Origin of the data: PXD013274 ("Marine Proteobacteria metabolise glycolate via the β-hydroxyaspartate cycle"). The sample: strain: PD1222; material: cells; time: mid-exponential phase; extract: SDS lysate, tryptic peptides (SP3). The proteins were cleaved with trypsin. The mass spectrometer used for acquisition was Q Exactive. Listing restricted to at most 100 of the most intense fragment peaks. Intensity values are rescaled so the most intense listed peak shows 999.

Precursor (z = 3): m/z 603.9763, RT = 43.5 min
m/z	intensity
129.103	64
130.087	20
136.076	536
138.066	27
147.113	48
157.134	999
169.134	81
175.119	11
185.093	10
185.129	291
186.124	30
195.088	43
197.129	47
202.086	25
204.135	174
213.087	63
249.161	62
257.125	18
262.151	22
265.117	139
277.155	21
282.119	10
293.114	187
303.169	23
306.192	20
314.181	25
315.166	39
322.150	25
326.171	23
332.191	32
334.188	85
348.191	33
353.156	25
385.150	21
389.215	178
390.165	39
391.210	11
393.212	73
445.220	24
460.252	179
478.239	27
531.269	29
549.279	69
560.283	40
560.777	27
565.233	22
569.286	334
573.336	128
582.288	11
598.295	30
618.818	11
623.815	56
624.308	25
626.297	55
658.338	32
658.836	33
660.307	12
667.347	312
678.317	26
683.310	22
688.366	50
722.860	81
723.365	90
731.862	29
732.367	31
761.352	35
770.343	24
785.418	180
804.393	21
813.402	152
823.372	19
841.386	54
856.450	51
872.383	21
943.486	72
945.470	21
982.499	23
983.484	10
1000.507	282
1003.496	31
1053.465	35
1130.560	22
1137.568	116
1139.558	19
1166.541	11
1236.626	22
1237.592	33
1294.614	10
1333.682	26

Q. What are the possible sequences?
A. ALYEPVHGSAPDIAGQGK
Probability correct: 99%
Next best: none

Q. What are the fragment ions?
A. y1-H2O = 129.103, y1-NH3 = 130.087, Imm-Y = 136.076, y1 = 147.113, a2 = 157.134, PV-CO internal = 169.134, PD-CO internal = 185.093, b2 = 185.129, y2-H2O = 186.124, HG internal = 195.088, PV internal = 197.129, y2 = 204.135, PD internal = 213.087, LY-CO internal = 249.161, AGQ internal = 257.125, YE-CO internal = 265.117, LY internal = 277.155, HGS internal = 282.119, YE internal = 293.114, y3-H2O = 314.181, y3-NH3 = 315.166, EPV internal = 326.171, y3 = 332.191, PVH internal = 334.188, b3 = 348.191, HGSA internal = 353.156, y4 = 389.215, YEP internal = 390.165, PVHG internal = 391.210, y8++ = 393.212, y5 = 460.252, PVHGS internal = 478.239, PVHGSA internal = 549.279, y12-H2O++ = 560.283, y12-NH3++ = 560.777, y12++ = 569.286, y6 = 573.336, PDIAGQ internal = 582.288, p-NH3+++ = 598.295, y13++ = 618.818, y14-H2O++ = 658.338, y14-NH3++ = 658.836, y14++ = 667.347, y7 = 688.366, y15-H2O++ = 722.860, y15-H2O++ isotope = 723.365, y15++ = 731.862, y15++ isotope = 732.367, y8 = 785.418, y16-H2O++ = 804.393, y16++ = 813.402, y9 = 856.450, y10 = 943.486, y11-H2O = 982.499, y11-NH3 = 983.484, y11 = 1000.507, y12 = 1137.568, y13 = 1236.626, b12 = 1237.592, y14 = 1333.682

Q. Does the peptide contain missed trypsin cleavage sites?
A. None present.

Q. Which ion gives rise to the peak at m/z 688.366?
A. mz=688.366; ion=y7; description=the last 7 residues (DIAGQGK), charge 1+